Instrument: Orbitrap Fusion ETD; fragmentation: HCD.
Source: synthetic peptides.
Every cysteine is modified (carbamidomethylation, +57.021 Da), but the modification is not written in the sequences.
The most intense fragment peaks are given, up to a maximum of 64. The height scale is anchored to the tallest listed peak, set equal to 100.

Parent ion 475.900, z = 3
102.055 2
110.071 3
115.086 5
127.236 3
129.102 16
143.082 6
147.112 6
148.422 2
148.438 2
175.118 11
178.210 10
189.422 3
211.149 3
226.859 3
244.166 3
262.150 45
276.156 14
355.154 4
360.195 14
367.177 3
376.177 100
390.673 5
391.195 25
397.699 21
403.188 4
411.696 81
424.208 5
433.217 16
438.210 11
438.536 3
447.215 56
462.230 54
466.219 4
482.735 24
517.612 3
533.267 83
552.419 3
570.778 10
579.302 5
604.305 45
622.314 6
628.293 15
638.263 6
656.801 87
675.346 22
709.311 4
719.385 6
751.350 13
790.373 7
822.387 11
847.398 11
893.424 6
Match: LGDRHGDAAAAESR - 0.99
Modified residues: none
Bonds covered: 12 of 13
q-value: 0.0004
Precursor neutral mass: 1424.678 Da
Residues whose order the peaks leave open: R4-H5
Matched peaks:
376.177: b7++
656.801: y13++
533.267: y5
411.696: b8++
447.215: b9++
462.230: y4
604.305: y6
262.150: y2
391.195: y3
482.735: b10++
675.346: y7
628.293: y12++
751.350: b7
822.387: b8
438.210: b9-H2O++
847.398: y9
175.118: y1
570.778: y11++
790.373: y8
893.424: b9
143.082: int(AA)
579.302: b5
115.086: int(AA-CO)
403.188: b8-NH3++
466.219: int(GDRH)
110.071: imm(H)
367.177: b7-H2O++
102.055: imm(E)